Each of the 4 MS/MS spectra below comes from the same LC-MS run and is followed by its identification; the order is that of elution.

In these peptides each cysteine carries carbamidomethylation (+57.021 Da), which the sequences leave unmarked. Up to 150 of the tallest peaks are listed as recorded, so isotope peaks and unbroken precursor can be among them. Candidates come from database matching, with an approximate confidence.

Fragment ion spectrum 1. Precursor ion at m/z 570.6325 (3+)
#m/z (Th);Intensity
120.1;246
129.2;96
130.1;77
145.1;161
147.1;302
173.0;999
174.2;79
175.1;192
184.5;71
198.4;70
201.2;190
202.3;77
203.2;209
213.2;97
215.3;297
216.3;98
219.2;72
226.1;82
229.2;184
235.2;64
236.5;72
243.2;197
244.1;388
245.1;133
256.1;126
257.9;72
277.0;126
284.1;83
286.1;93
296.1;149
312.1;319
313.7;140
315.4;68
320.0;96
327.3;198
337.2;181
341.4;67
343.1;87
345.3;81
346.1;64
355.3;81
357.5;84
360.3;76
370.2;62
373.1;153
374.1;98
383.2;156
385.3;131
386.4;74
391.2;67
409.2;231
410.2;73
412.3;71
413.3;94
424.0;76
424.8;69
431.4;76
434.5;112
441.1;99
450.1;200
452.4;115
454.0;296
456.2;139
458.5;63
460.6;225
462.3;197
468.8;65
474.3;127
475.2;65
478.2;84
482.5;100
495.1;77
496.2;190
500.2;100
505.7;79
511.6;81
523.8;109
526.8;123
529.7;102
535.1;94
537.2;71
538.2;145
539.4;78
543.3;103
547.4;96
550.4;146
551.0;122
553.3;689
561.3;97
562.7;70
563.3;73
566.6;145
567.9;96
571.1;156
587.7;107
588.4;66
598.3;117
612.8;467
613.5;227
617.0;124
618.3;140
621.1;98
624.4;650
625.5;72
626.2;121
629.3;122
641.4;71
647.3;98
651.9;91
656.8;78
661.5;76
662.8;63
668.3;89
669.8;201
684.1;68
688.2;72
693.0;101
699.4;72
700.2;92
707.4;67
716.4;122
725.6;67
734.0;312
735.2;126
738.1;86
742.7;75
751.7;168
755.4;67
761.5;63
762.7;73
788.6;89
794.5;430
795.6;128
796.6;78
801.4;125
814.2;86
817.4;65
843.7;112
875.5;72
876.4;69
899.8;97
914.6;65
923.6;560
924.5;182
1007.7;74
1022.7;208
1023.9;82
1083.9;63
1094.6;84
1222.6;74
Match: DGAEITTVEGLAGLAHR
Conf.: very strong
Chemical formula: C72H120N22O26
Mass error: +0.7 ppm
Backbone bonds with an ion: 13 of 16
Protein match: (2Fe-2S)-binding protein (BK022_15770, A0A1S1NYV0)
Stretches of unproven order: D1-G2, G10-L11
Fragment annotation: 145.1 is a2; 173.0 is b2; 175.1 is y1; 226.1 is b3-H2O; 244.1 is b3; 312.1 is y2; 373.1 is b4; 383.2 is y3; 462.3 is y9²⁺; 496.2 is y4; 553.3 is y5; 612.8 is y12²⁺; 624.4 is y6; 625.5 is y6 M+1; 734.0 is y14²⁺; 794.5 is y8; 795.6 is y8 M+1; 923.6 is y9; 924.5 is y9 M+1; 1022.7 is y10

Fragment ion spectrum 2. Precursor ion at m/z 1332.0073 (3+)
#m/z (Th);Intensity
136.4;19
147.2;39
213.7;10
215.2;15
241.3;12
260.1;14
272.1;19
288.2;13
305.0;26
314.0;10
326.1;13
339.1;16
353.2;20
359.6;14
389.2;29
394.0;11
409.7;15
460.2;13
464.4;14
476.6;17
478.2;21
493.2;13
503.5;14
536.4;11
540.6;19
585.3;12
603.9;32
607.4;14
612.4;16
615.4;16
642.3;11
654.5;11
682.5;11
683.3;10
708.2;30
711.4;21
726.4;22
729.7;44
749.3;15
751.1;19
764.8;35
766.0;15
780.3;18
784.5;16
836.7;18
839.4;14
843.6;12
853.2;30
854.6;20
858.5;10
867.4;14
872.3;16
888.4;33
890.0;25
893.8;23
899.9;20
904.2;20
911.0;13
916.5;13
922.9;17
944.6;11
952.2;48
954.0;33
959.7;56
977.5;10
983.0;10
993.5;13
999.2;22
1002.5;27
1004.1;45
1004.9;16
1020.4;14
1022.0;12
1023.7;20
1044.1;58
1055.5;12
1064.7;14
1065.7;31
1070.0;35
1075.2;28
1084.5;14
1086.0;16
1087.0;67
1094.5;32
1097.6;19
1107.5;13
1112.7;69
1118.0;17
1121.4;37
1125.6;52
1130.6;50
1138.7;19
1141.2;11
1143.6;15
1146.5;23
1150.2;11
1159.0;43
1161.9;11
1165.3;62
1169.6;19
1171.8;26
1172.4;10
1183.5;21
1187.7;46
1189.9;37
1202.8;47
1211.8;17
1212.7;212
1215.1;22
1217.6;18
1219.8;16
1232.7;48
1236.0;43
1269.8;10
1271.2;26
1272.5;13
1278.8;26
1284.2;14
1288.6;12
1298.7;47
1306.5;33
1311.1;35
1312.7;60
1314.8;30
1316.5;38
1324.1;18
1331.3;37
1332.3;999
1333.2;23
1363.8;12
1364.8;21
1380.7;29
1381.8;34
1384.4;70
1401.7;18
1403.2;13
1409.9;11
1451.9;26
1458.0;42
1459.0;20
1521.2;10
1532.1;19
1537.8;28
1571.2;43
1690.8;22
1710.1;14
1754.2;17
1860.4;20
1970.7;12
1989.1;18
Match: TVAVYSDADRDAVHVAMADEAVHIGPAPAAQSYLLIEK
Conf.: strong
Chemical formula: C176H277N47O57S
Mass error: +1.5 ppm
Backbone bonds with an ion: 18 of 37
Protein match: propionyl-CoA carboxylase (Mchl_3221, B7KT29)
Stretches of unproven order: V2-S6, A8-D11, A12-V13, V15-D19, E20-A21, G25-A27, P28-A29, A30-Q31, S32-Y33, I36-E37
Fragment annotation: 136.4 is imm. Y; 147.2 is y1; 389.2 is y3; 615.4 is y5; 682.5 is b13²⁺; 729.7 is y14²⁺; 751.1 is b14²⁺; 854.6 is y16²⁺; 904.2 is y17²⁺; 1004.1 is y19²⁺; 1044.1 is b31³⁺; 1064.7 is y9; 1087.0 is y31³⁺; 1125.6 is y32³⁺; 1165.3 is b34³⁺; 1212.7 is b23²⁺; 1232.7 is y11; 1298.7 is y37³⁺; 1316.5 is y25²⁺; 1363.8 is b13; 1381.8 is b27²⁺; 1401.7 is y27²⁺; 1458.0 is y14; 1571.2 is y15

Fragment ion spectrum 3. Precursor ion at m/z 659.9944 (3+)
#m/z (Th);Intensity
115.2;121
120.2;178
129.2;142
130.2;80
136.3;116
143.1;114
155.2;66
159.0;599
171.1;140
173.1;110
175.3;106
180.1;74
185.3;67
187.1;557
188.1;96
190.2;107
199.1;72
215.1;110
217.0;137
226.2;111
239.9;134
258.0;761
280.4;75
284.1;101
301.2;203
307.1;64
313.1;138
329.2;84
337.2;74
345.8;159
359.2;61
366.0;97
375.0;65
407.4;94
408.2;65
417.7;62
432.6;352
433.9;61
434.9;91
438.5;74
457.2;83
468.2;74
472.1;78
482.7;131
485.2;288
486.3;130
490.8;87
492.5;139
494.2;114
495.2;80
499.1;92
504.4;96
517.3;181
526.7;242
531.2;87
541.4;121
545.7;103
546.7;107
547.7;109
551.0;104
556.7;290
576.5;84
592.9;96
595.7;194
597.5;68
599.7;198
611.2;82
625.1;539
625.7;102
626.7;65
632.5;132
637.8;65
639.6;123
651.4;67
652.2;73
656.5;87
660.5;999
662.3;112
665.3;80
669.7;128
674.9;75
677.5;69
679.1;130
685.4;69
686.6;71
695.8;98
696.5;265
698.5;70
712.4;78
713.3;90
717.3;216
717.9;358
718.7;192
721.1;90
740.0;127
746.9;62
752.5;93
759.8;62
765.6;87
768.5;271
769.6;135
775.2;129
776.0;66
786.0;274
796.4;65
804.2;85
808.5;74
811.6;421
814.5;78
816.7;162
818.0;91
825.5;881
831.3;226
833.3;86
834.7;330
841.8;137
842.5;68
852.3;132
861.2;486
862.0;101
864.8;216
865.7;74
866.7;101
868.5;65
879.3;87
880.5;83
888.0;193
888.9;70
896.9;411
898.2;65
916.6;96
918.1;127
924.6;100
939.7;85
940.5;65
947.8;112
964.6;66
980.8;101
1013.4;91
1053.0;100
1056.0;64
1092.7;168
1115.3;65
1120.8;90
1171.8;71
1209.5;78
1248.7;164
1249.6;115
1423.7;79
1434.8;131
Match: DAAANTWGVLDVREDFAK
Conf.: very strong
Chemical formula: C87H132N24O29
Mass error: +1.1 ppm
Backbone bonds with an ion: 11 of 17
Stretches of unproven order: D1-A2, G8-V9, L10-D11, E14-A17
Fragment annotation: 120.2 is imm. F; 159.0 is imm. W; 187.1 is b2; 258.0 is b3; 329.2 is b4; 432.6 is y7²⁺; 546.7 is y9²⁺; 625.1 is y11²⁺; 685.4 is b13²⁺; 713.3 is b7-NH3; 717.9 is y12²⁺; 765.6 is y6; 768.5 is y13²⁺; 825.5 is y14²⁺; 861.2 is y15²⁺; 868.5 is b9-H2O; 896.9 is y16²⁺; 916.6 is b17²⁺; 1248.7 is y11; 1249.6 is y11 M+1; 1434.8 is y12

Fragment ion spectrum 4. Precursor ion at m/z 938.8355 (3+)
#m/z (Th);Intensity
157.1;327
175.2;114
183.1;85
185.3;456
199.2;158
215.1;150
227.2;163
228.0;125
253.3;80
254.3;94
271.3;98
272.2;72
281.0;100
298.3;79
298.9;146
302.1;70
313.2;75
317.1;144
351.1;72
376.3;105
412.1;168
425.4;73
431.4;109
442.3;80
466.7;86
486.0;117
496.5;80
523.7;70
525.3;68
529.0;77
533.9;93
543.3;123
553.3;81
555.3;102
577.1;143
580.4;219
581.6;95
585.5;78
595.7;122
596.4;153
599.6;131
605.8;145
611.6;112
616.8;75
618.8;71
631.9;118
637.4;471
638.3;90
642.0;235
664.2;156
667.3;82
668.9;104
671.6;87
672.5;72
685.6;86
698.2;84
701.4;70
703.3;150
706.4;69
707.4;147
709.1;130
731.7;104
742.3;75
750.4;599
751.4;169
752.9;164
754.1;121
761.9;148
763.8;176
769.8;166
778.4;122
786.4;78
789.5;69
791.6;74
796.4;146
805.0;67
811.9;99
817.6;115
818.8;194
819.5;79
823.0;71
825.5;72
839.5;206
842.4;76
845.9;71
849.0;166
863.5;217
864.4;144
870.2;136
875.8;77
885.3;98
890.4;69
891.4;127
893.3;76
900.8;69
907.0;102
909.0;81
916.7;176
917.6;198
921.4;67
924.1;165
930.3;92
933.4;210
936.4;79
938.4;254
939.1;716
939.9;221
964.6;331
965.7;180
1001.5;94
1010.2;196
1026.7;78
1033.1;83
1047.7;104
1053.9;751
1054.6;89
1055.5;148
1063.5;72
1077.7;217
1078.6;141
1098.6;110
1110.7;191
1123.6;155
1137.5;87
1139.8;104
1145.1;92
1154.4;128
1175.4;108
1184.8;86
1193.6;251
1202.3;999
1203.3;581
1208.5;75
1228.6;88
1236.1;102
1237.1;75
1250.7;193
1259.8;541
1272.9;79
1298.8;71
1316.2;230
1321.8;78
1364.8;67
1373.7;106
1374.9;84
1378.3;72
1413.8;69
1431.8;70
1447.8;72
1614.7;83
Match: ALINPSLSWRPSADTQLTIIGNYQR
Conf.: very strong
Chemical formula: C125H200N36O38
Mass error: +0.8 ppm
Backbone bonds with an ion: 14 of 24
Protein match: Putative TonB-dependent siderophore receptor (TK0001_1338, A0A2N9ALA0)
Stretches of unproven order: A1-L2, P5-S6, W9-Q16, Y23-Q24
Fragment annotation: 157.1 is y1-H2O or a2; 175.2 is y1; 185.3 is b2; 298.3 is b3; 580.4 is y4; 596.4 is b6; 637.4 is y5; 638.3 is y5 M+1; 750.4 is y6; 751.4 is y6 M+1; 863.5 is y7; 864.4 is y7 M+1; 964.6 is y8; 965.7 is y8 M+1; 1010.2 is y17²⁺; 1033.1 is b19²⁺; 1053.9 is y18²⁺; 1077.7 is y9; 1078.6 is y9 M+1; 1175.4 is b22²⁺; 1202.3 is y21²⁺

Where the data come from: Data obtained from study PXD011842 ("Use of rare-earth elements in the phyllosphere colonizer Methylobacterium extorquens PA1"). Material from Methylorubrum extorquens PA1 was analysed. Sample details: strain: PA1; material: bacterial cells. Protease for the digest: trypsin. Instrument: Orbitrap Fusion, HCD. The fragment scans are low resolution (about ±0.5 m/z).